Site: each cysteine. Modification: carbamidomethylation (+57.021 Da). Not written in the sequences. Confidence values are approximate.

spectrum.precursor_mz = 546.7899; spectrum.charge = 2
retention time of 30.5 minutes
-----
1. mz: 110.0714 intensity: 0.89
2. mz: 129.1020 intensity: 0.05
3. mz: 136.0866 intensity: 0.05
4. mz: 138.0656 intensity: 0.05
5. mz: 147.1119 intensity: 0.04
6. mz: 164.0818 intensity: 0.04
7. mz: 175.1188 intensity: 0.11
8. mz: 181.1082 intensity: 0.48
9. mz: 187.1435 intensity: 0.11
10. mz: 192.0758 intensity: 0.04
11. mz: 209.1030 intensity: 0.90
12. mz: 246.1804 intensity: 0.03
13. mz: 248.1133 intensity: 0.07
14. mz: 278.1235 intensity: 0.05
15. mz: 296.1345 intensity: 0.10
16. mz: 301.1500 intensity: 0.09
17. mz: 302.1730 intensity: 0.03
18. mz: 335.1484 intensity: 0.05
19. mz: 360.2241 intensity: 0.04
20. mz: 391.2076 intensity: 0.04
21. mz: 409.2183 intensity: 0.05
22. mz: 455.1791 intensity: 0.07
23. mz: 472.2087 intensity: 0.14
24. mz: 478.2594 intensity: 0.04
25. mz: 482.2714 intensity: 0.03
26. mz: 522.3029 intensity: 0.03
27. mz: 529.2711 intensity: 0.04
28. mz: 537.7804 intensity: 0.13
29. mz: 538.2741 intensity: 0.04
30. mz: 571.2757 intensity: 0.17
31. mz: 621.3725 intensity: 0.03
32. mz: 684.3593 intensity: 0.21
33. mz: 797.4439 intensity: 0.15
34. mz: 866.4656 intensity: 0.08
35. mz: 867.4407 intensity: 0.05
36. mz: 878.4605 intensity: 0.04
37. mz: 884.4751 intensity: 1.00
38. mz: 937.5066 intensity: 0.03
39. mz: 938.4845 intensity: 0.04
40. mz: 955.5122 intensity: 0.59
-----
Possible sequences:
- HASILVHCR [99%]
PTMs: only the fixed ones
Elemental formula: C46H77N17O12S
Mass error: -0.5 ppm
Share of listed intensity explained: 88%
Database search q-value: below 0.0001
Source protein: Receptor-type tyrosine-protein phosphatase C (Ptprc, P06800)
Position in protein: 1150-1158
Protein's organism: Mus musculus
Precursor neutral mass: 1091.565 Da
Stretches of unproven order: none
Peak assignments: 110.0714 is imm H; 175.1188 is y1+; 181.1082 is a2+; 209.1030 is b2+; 278.1235 is b3-H2O+; 296.1345 is b3+; 335.1484 is y2+; 391.2076 is b4-H2O+; 409.2183 is b4+; 455.1791 is y3-NH3+; 472.2087 is y3+; 478.2594 is y8++; 522.3029 is b5+; 537.7804 is prec-H2O++; 538.2741 is prec-NH3++; 571.2757 is y4+; 621.3725 is b6+; 684.3593 is y5+; 797.4439 is y6+; 866.4656 is y7-H2O+; 867.4407 is y7-NH3+; 884.4751 is y7+; 937.5066 is y8-H2O+; 938.4845 is y8-NH3+; 955.5122 is y8+

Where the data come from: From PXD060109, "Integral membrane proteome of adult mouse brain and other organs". The origin of the sample is Mus musculus. Experimental condition: genotype: wild type; material: spleen; extract: integral membrane fraction (carbonate-extracted); time: adult. The protease used was trypsin.